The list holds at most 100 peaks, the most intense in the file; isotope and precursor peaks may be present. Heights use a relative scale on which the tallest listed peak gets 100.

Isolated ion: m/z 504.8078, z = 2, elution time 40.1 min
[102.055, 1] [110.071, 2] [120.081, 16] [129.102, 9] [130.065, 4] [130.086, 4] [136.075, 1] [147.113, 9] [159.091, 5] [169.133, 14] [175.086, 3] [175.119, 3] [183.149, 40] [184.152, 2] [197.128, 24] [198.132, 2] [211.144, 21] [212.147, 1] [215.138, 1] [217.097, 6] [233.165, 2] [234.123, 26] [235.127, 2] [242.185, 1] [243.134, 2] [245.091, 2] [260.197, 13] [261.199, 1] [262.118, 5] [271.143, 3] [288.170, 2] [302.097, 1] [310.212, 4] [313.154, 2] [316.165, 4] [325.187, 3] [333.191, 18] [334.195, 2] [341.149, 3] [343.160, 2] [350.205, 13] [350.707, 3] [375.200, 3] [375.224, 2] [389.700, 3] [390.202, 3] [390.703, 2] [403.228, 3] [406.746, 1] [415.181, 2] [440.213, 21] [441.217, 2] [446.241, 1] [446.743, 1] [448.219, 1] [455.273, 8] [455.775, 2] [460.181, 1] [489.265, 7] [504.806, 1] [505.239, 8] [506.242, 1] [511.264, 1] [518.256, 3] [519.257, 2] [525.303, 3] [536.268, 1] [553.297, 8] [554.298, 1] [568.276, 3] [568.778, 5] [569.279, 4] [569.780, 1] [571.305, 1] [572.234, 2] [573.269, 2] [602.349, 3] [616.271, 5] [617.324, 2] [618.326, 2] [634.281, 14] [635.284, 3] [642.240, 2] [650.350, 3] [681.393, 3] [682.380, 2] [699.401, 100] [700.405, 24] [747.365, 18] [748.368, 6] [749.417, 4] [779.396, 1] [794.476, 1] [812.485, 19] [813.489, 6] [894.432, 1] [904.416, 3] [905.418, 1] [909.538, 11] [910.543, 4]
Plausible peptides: {"VPLPINDLK": 0.99}
Matched intensity: 63%
Bonds covered: 8 of 8
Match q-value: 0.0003
Protein match: Epsilon-sarcoglycan (SGCE, O43556)
Location: 211-219
Precursor neutral mass: 1007.601 Da
Residues whose order the peaks leave open: none
Assigned peaks:
- 699.401: y6
- 183.149: internal PL-CO
- 197.128: b2
- 700.405: y6 iso1
- 440.213: internal PIND
- 211.144: internal PL
- 812.485: y7
- 169.133: a2
- 260.197: y2
- 350.205: y6²⁺
- 909.538: y8
- 147.113: y1
- 129.102: y1-H2O
- 455.273: y8²⁺
- 553.297: internal PINDL
- 489.265: y4
- 813.489: y7 iso1
- 130.086: y1-NH3
- 310.212: b3
- 910.543: y8 iso1
- 749.417: b7
- 602.349: y5
- 650.350: internal PLPIND
- 350.707: y6²⁺ iso1
- 325.187: internal PIN
- 681.393: y6-H2O
- 184.152: internal PL-CO iso1
- 441.217: internal PIND iso1
- 343.160: internal IND
- 455.775: y8²⁺ iso1
- 682.380: y6-NH3
- 375.224: y3
- 198.132: b2 iso1
- 406.746: y7²⁺
- 794.476: y7-H2O
- 212.147: internal PL iso1
- 242.185: y2-H2O
- 504.806: precursor²⁺
- 261.199: y2 iso1
- 554.298: internal PINDL iso1

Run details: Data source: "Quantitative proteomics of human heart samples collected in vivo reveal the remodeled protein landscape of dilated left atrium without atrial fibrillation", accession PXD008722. The biological source of the sample is Homo sapiens. Recorded for this sample: material: right atrium biopsy; clinical group: mitral valve regurgitation; fraction: 8. The protease used was trypsin. Precursors were fragmented using HCD; instrument: Q Exactive.